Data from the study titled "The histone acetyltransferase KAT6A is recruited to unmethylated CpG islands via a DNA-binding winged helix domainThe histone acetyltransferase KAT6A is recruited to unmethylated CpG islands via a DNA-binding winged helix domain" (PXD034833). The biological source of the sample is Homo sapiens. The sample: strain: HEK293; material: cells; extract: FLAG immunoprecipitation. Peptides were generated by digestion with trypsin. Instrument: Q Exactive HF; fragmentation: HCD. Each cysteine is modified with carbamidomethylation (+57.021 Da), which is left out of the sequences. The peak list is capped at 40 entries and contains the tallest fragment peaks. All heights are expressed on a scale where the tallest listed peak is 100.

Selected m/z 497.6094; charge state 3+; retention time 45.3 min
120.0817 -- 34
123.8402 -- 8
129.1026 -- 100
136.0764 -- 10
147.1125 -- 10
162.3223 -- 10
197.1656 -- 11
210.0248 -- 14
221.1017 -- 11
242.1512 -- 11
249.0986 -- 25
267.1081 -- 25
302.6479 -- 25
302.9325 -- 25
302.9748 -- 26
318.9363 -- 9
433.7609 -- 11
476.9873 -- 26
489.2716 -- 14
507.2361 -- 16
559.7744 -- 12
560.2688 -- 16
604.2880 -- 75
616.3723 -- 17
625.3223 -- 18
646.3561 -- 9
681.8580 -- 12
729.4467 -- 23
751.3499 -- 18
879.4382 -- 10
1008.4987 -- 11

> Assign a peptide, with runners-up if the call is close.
{"KLLQEKFPNMSR": 0.99}

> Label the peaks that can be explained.
- 120.0817: Imm-F
- 302.6479: y5²⁺
- 507.2361: y4
- 559.7744: y9-H2O²⁺
- 560.2688: y9-NH3²⁺
- 604.2880: y5
- 625.3223: y10²⁺
- 681.8580: y11²⁺
- 751.3499: y6
- 879.4382: y7
- 1008.4987: y8